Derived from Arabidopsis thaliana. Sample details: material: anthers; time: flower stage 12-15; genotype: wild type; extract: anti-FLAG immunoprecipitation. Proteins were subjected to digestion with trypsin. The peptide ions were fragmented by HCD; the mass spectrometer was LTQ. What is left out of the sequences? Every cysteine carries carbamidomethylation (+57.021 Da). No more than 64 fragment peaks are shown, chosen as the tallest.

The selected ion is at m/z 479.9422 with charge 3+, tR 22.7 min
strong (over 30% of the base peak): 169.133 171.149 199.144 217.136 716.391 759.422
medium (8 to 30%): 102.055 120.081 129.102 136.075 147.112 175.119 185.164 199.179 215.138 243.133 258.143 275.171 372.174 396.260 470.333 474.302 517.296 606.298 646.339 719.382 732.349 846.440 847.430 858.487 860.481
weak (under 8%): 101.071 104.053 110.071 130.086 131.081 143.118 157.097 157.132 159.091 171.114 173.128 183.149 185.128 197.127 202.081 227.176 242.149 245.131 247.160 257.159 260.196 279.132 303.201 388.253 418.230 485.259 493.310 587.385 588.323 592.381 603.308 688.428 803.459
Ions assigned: {"102.06": "Imm-E", "129.10": "y1-H2O", "130.09": "y1-NH3", "147.11": "y1", "247.16": "b5 2+", "260.20": "y2", "396.26": "b4", "470.33": "y4", "493.31": "b5", "592.38": "b6", "846.44": "y7"}
Call: KPVAPVESCPILK
Probability: 90%
Runners-up: none close
Mods: only the fixed ones
Theoretical neutral mass: 1436.8061 Da
Matched intensity: 14%
Bond coverage: 6 of 12
Taxon: Arabidopsis thaliana
Likely co-fragmented peptide: VGDTISVIR, charge 2, m/z 480.28; its peaks: b2 157.10, y1 175.12, y4 474.30, y5 587.39, y7 803.46, y8 860.48